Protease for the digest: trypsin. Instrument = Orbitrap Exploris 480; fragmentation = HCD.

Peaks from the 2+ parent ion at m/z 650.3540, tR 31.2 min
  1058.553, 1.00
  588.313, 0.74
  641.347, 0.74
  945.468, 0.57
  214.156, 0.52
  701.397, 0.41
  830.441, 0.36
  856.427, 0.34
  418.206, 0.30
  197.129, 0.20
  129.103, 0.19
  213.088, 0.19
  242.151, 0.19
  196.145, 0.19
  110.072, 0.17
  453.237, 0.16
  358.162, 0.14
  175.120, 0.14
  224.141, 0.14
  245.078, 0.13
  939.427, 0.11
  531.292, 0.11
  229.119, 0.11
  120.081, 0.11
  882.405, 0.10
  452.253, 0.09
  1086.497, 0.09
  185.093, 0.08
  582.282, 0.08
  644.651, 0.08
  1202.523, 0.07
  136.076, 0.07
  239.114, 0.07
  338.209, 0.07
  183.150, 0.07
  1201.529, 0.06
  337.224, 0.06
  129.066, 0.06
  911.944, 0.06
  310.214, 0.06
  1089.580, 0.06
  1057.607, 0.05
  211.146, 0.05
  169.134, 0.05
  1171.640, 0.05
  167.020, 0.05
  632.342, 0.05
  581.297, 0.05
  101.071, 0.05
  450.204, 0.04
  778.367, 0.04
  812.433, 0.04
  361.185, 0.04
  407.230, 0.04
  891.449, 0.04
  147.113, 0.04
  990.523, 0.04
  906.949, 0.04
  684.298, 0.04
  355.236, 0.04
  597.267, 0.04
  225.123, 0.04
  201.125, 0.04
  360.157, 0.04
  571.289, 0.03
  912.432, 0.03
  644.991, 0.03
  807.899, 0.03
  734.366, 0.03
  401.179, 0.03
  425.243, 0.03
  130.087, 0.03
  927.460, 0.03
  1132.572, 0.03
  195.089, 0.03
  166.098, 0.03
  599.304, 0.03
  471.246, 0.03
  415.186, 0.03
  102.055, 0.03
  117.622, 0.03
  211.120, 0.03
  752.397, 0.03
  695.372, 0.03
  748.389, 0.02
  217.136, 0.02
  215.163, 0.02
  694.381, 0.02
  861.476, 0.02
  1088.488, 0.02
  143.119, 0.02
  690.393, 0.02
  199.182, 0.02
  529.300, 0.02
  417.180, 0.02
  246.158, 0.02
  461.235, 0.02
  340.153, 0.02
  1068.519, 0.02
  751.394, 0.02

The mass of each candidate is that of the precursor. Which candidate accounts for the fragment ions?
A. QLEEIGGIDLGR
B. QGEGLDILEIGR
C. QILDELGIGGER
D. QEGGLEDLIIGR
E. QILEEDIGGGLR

Option C. A count of matched b and y ions gives 4 for A, 2 for B, 13 for C, 2 for D and 6 for E.

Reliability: very strong
Peak identities:
- a1, 101.071
- immonium E, 102.055
- y1, 175.120
- int LD-CO, 201.125
- a2, 214.156
- b2-H2O, 224.141
- b2-NH3, 225.123
- int LD, 229.119
- b2, 242.151
- int DE, 245.078
- b3-H2O, 337.224
- b3-NH3, 338.209
- int LDE-H2O, 340.153
- b3, 355.236
- int LDE, 358.162
- y3, 361.185
- y4-NH3, 401.179
- int DELG, 415.186
- y4, 418.206
- b4-H2O, 452.253
- b4-NH3, 453.237
- int ILDE, 471.246
- y5, 531.292
- y6-NH3, 571.289
- b5-H2O, 581.297
- b5-NH3, 582.282
- y6, 588.313
- b5, 599.304
- precursor-H2O(2+), 641.347
- b6-H2O, 694.381
- y7, 701.397
- y8-H2O, 812.433
- y8, 830.441
- y9-H2O, 927.460
- y9, 945.468
- y10, 1058.553
- y11, 1171.640